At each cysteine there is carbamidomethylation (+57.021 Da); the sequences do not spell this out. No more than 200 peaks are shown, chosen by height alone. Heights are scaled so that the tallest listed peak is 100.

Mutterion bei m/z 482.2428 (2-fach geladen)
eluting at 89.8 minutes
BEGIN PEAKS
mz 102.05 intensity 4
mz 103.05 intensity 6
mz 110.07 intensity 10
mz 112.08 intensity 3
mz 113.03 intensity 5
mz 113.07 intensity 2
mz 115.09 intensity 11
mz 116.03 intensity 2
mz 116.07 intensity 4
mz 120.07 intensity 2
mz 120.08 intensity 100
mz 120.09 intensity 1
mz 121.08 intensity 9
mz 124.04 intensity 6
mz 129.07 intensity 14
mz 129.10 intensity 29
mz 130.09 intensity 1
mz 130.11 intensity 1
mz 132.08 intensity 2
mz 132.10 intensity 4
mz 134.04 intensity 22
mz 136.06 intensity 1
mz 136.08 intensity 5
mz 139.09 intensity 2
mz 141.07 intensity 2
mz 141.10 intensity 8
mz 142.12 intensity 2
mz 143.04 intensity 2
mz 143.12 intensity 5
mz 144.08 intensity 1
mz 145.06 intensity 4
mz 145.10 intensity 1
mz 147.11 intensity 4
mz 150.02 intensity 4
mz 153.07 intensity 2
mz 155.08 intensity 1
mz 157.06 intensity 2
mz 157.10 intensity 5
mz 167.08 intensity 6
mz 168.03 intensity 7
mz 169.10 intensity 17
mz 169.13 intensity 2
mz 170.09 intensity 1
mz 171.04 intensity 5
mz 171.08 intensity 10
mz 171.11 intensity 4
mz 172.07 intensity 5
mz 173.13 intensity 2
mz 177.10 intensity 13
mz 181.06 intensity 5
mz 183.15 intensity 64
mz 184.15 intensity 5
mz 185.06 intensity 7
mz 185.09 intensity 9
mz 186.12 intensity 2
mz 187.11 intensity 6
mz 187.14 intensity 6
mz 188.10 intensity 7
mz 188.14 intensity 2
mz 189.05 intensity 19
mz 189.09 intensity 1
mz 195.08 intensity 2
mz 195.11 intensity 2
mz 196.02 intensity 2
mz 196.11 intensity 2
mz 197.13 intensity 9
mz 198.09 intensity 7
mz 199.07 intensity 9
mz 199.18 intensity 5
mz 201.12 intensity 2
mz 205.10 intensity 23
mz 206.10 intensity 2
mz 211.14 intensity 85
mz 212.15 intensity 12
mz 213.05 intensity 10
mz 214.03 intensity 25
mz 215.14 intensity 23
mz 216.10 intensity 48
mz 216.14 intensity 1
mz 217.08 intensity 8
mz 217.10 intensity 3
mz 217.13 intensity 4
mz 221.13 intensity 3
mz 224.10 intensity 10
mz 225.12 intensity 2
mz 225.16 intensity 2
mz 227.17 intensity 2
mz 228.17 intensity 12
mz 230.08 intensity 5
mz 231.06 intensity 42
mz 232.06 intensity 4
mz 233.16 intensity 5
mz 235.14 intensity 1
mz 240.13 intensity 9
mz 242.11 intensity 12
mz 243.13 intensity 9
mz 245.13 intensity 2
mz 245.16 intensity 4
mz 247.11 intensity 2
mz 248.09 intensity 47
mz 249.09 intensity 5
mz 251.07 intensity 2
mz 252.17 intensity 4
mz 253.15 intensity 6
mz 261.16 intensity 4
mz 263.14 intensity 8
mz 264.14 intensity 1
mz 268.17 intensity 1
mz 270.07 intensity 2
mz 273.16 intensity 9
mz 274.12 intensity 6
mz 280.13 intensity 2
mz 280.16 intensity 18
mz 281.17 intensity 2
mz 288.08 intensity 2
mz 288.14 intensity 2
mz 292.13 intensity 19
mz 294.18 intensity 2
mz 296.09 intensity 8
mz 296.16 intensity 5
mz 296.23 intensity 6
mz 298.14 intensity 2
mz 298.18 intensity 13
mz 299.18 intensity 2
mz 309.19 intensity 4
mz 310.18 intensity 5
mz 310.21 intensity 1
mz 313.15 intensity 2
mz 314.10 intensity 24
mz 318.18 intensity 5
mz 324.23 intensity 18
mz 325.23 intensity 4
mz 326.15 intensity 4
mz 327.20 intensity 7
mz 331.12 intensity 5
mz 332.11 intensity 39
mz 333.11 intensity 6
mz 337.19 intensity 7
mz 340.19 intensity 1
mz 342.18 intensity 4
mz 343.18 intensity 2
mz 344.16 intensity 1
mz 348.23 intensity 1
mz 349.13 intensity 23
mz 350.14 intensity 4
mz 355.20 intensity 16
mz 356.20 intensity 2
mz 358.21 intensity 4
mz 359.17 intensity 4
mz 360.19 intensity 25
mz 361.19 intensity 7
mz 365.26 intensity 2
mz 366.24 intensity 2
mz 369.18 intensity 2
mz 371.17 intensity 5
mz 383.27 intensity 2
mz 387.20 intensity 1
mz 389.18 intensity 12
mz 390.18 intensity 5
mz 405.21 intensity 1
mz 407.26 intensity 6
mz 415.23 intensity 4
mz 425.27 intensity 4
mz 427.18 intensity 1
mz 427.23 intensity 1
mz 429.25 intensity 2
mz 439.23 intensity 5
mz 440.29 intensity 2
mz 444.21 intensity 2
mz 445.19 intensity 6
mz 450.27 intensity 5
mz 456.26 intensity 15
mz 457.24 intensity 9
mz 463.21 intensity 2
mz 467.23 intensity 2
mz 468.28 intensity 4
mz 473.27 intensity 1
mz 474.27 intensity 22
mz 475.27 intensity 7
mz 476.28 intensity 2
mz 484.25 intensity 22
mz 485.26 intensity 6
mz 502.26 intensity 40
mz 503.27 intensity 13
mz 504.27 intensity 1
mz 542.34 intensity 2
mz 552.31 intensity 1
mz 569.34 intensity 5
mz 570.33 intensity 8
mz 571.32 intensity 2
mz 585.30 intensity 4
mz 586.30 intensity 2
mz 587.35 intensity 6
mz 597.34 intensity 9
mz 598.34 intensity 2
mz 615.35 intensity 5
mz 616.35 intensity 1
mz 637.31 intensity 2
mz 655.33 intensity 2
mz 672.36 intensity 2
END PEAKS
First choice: FGSPLITND
Chance of being right: 99%
Elemental formula: C43H66N10O15 | Calculated mass: 962.4709 Da | Mass error: +0.1 ppm | Explained intensity: 41% | Bonds covered: 7 of 8 | Protein: Chaperonin GroEL (groEL, P28598) | Protein's organism: Bacillus subtilis | Specificity: one end was not made by the enzyme
What each peak is: y1-H2O (116.03) | immonium F (120.08) | immonium F isotope (121.08) | y1 (134.04) | a2 (177.10) | b2 (205.10) | b2 isotope (206.10) | int(GSP-H2O) (224.10) | y2-H2O (230.08) | y2-NH3 (231.06) | y2-NH3 isotope (232.06) | int(GSP) (242.11) | y2 (248.09) | y2 isotope (249.09) | a3 (264.14) | b3-H2O (274.12) | int(SPL-H2O) (280.16) | int(SPL-H2O) isotope (281.17) | b3 (292.13) | int(SPL) (298.18) | int(SPL) isotope (299.18) | int(PLI) (324.23) | int(PLI) isotope (325.23) | y3-H2O (331.12) | y3-NH3 (332.11) | y3-NH3 isotope (333.11) | y3 (349.13) | y3 isotope (350.14) | int(GSPL) (355.20) | int(GSPL) isotope (356.20) | b4-H2O (371.17) | b4 (389.18) | b4 isotope (390.18) | int(PLIT) (425.27) | y4-H2O (444.21) | y4-NH3 (445.19) | a5 (474.27) | a5 isotope (475.27) | a5 2nd isotope (476.28) | b5-H2O (484.25) | b5-H2O isotope (485.26) | b5 (502.26) | b5 isotope (503.27) | b5 2nd isotope (504.27) | a6 (587.35) | b6-H2O (597.34) | b6-H2O isotope (598.34) | b6 (615.35) | b6 isotope (616.35) | y6-NH3 (655.33) | y6 (672.36)

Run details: The sample was prepared from Bacillus subtilis subsp. subtilis str. 168. Sample details: strain: 168 trp+; material: cells (intracellular proteins); extract: Lys-C digest; method: Q Exactive, HCD. Tandem mass spectra were obtained by HCD.